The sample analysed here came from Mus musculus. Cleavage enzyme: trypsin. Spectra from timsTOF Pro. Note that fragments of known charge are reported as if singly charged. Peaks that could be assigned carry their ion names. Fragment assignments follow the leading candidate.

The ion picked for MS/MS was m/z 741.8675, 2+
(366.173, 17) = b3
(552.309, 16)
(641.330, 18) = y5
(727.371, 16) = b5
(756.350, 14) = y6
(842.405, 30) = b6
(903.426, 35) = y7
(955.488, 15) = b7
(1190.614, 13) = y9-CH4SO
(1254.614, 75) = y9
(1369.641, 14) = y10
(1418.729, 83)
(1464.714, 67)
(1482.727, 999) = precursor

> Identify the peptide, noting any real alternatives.
LDHK(hib)FDLM(ox)YAK, probability 0.90

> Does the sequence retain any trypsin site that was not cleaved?
The peptide contains none.

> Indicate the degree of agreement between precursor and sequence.
Error -1.4 ppm vs. calculated m/z 741.8685.